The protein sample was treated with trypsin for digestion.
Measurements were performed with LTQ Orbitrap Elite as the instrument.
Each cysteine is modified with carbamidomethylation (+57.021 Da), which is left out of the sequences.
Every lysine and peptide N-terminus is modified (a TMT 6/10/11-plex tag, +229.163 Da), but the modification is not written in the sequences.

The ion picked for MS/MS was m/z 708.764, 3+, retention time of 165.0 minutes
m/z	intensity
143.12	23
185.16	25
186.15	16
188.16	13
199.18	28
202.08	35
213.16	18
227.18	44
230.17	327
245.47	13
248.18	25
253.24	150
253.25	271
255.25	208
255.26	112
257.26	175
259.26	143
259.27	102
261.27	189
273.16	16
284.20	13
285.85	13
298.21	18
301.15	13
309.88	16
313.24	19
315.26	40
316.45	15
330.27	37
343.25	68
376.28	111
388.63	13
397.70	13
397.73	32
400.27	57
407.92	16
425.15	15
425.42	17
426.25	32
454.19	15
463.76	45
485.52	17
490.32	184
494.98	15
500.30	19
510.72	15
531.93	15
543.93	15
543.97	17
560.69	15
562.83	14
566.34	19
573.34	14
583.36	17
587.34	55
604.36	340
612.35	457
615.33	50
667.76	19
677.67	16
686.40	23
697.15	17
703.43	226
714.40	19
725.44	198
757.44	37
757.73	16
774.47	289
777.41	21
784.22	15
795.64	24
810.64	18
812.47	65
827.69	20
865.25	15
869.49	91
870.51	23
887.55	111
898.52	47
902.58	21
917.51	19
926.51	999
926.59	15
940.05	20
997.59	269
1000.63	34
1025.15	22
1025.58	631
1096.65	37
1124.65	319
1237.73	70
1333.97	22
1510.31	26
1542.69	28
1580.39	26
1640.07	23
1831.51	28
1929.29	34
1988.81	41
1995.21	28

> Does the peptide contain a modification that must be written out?
No.

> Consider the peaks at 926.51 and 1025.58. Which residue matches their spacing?
Gap: 99.07 | Match: valine (V) | Residue mass: 99.07

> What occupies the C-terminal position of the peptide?
Lysine (K)

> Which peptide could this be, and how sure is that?
LGPDISGGVVLLAVNNK
P(correct): 99%
Other contenders: none

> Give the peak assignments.
926.51,b8
1025.58,b9
612.35,b4
604.36,y3
230.17,whole tag
1124.65,b10
774.47,y5
997.59,a9
703.43,y4
725.44,b5
490.32,y2
887.55,y6
376.28,y1
869.49,b7
1237.73,b11
343.25,b1
812.47,b6
400.27,b2
587.34,y3-NH3
898.52,a8
227.18,int(LL)
315.26,a1
757.44,y5-NH3
202.08,int(SGG)
1000.63,y7
199.18,int(LL-CO)
185.16,int(VL-CO)
686.40,y4-NH3
213.16,int(VL)
298.21,int(LLA)
301.15,int(SGGV)
284.20,int(LAV)

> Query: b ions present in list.
b1, b2, b4, b5, b6, b7, b8, b9, b10 and b11.

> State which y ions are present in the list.
y1, y2, y3, y4, y5, y6 and y7.